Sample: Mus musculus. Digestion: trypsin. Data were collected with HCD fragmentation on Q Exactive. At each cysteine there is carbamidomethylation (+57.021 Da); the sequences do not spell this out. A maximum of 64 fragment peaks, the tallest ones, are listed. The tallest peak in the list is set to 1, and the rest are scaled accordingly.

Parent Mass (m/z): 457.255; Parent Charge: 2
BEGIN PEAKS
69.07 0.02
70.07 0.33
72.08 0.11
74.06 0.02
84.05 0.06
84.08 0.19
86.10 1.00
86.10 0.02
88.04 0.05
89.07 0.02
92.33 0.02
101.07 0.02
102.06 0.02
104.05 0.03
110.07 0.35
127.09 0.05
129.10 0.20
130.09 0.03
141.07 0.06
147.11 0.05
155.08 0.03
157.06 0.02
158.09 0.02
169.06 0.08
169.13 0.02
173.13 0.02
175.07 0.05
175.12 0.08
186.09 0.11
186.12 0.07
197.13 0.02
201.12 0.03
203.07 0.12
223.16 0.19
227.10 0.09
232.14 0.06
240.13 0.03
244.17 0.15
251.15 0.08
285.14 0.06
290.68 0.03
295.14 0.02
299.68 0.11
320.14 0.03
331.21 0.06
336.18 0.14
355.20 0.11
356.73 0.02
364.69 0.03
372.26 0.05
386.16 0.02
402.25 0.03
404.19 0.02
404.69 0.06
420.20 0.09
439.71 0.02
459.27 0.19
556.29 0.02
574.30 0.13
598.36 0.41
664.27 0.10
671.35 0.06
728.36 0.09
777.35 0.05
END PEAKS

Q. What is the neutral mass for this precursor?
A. That works out to 912.495 Da: (m/z − 1.00728) × 2.

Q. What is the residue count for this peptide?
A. 8 residues in total.

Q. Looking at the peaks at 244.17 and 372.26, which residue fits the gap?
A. Taking the difference yields 128.09, in agreement with lysine (K), residue mass 128.09.

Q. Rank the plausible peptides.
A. SDIPEKPK
Posterior probability: 0.99

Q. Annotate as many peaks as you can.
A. 70.07 [imm P], 84.05 [imm E-H2O], 84.08 [imm K-NH3], 86.10 [imm L/I], 88.04 [imm D], 102.06 [imm E], 129.10 [y1-H2O], 130.09 [y1-NH3], 147.11 [y1], 175.07 [a2], 203.07 [b2], 227.10 [internal PE], 244.17 [y2], 290.68 [y5-H2O++], 299.68 [y5++], 355.20 [internal PEK], 372.26 [y3], 598.36 [y5]

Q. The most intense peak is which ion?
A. The signal at m/z 86.10 corresponds to imm L/I, namely the immonium ion of leucine or isoleucine.

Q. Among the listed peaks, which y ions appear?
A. y1, y2, y3 and y5.

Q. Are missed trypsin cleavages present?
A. None present.